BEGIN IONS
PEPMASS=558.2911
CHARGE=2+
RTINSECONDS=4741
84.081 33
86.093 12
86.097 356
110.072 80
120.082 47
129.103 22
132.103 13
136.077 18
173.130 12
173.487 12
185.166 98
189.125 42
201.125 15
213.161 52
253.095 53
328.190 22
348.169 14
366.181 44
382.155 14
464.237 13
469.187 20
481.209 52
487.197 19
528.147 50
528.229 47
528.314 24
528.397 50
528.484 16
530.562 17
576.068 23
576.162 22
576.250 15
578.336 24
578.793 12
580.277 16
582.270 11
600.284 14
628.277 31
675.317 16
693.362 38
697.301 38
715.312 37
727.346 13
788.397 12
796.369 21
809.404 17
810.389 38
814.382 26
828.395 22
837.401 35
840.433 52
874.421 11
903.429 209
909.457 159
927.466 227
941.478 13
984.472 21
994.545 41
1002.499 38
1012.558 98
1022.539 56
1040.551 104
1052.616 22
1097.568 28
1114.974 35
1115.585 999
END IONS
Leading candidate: IVDIHDFSLG (0.99)
Modifications: none
Error: +1.6 ppm
Intensity explained: 76%
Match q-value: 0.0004
Precursor neutral mass: 1114.568 Da
Order not fixed by the main ion series: none
Assignments:
y2: 189.125
y6: 675.317
y7: 788.397
y8: 903.429
y9: 1002.499
b2: 213.161
b3: 328.190
b5: 578.336
b6: 693.362
b7: 840.433
b8: 927.466
b8 2+: 464.237
b9: 1040.551
b8-H2O: 909.457
b9-H2O: 1022.539
a2: 185.166
a9: 1012.558
precursor: 1115.585
internal-SL-CO: 173.130
internal-SL: 201.125
internal-HD: 253.095
internal-DIH: 366.181
internal-DIHD: 481.209
internal-HDFS: 487.197
imm. L/I: 86.097
imm. H: 110.072
imm. F: 120.082

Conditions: Sample organism: Homo sapiens. Sample conditions: run type: fraction series; strain: SK-N-MC expressing HLA-A*02:01; material: cells; health: Ewing sarcoma; treatment: untreated; extract: HLA class I peptides (bb7.2 immunoprecipitation); fraction: 6. The experiment did not involve protease digestion of the sample. Recorded on Orbitrap Fusion.